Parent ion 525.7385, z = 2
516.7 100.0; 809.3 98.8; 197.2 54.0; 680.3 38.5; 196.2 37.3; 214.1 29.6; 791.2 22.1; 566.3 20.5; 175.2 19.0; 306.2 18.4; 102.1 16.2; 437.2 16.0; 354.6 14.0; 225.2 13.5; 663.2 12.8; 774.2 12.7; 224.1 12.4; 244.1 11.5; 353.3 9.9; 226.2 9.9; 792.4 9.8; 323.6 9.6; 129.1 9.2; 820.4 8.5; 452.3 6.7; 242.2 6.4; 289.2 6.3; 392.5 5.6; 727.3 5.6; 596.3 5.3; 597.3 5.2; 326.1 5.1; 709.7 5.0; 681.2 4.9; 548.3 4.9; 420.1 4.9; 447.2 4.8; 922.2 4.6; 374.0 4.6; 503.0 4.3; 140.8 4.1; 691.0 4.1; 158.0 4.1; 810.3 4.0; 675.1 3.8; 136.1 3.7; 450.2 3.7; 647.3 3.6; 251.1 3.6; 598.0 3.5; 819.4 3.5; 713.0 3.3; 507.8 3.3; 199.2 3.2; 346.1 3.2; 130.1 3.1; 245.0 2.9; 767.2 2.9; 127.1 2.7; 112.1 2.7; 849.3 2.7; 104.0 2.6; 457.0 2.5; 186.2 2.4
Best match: QLENEMMR, probability 0.99
Molecular formula: C41H71N13O15S2
Precursor mass error: -0.9 ppm
Explained intensity: 59%
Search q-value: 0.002
Precursor neutral mass: 1049.462 Da
Peak assignments: imm M = 104.0, y(1)-NH3 = 158.0, y(1) = 175.2, a(2) = 214.1, b(2)-H2O = 224.1, b(2)-NH3 = 225.2, b(2) = 242.2, y(2)-NH3 = 289.2, y(2) = 306.2, y(3) = 437.2, precursor-H2O(2+) = 516.7, y(4)-H2O = 548.3, y(4) = 566.3, b(5)-H2O = 596.3, y(5)-NH3 = 663.2, y(5) = 680.3, y(5) isotope = 681.2, b(6)-H2O = 727.3, y(6)-H2O = 791.2, y(6)-H2O isotope = 792.4, y(6) = 809.3, y(6) isotope = 810.3

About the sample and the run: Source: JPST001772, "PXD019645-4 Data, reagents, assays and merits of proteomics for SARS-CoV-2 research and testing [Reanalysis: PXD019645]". Digested with trypsin. The measurements were made on Orbitrap Fusion Lumos. MS2 resolution: low (0.5 m/z tolerance).